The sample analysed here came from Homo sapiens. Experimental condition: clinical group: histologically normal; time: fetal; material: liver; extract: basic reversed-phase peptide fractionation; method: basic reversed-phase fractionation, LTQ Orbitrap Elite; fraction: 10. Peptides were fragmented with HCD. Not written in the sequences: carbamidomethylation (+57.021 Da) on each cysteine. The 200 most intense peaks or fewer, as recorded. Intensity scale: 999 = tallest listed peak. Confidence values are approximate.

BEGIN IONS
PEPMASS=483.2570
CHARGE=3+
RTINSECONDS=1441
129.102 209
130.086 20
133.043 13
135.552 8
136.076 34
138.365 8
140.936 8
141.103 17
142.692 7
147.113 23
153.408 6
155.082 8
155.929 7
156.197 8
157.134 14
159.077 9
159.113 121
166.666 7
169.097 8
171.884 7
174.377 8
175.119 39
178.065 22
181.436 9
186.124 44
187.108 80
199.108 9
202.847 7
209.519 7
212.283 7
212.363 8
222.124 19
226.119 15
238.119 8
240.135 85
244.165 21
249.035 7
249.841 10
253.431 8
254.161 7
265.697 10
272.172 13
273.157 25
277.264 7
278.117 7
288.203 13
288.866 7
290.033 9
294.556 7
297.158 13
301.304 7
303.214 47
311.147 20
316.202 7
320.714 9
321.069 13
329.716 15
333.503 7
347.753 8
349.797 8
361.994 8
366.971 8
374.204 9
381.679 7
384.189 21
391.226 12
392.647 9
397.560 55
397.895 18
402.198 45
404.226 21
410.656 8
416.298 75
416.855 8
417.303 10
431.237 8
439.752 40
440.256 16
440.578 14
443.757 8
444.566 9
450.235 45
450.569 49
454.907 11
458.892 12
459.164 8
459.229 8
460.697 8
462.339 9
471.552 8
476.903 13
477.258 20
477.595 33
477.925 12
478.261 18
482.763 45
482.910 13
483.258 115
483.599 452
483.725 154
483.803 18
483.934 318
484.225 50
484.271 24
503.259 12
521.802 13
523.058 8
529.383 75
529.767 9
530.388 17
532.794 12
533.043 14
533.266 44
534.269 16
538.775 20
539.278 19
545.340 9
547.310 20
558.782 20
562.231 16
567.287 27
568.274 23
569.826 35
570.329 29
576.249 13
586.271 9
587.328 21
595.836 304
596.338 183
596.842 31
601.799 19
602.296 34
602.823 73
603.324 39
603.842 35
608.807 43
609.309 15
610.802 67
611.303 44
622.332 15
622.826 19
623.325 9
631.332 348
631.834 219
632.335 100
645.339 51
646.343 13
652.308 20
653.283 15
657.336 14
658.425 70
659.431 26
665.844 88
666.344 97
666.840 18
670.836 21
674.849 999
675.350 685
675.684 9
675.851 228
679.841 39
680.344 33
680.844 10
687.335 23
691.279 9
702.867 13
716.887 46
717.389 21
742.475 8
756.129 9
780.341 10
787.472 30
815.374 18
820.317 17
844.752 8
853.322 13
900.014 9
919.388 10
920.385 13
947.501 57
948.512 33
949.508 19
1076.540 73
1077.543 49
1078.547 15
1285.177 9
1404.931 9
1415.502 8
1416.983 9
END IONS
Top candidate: VSGKECEEIIRK
Confidence: 99%
Competing matches: none in contention
Elemental formula: C60H106N18O21S; Mass error: -0.6 ppm; Share of listed intensity explained: 56%; Bonds covered: 11 of 11; Neutral mass: 1446.749 Da
Fragment matches:
y11^2+: 674.849
y11^2+ 13C: 675.350
y10^2+: 631.332
y11^2+ 13C2: 675.851
y10^2+ 13C: 631.834
y1-H2O: 129.102
a2: 159.113
precursor^3+: 483.258
y10^2+ 13C2: 632.335
y11-H2O^2+ 13C: 666.344
y11-H2O^2+: 665.844
b2: 187.108
y3: 416.298
y4: 529.383
y9^2+: 602.823
y8: 1076.540
y5: 658.425
y7: 947.501
y11^3+ 13C: 450.569
y8 13C: 1077.543
y2: 303.214
int. SGKE: 402.198
y11^3+: 450.235
int. GK: 186.124
y9^2+ 13C: 603.324
y7 13C: 948.512
precursor-H2O^3+ 13C: 477.595
y6: 787.472
y5 13C: 659.431
int. SGK: 273.157
y1: 147.113
y8^2+: 538.775
y1-NH3: 130.086
precursor-H2O^3+: 477.258
y10-NH3^2+: 622.826
y7 13C2: 949.508
y8^2+ 13C: 539.278
y11-H2O^2+ 13C2: 666.840
precursor-H2O^3+ 13C3: 478.261
y4 13C: 530.388
y5^2+: 329.716
y10-H2O^2+: 622.332
b3-H2O: 226.119
y8 13C2: 1078.547
immonium C(cam): 133.043
precursor-H2O^3+ 13C2: 477.925
y3 13C: 417.303
b8: 919.388
y8-H2O^2+: 529.767
y10-NH3^2+ 13C: 623.325
y5-H2O^2+: 320.714
b2-H2O: 169.097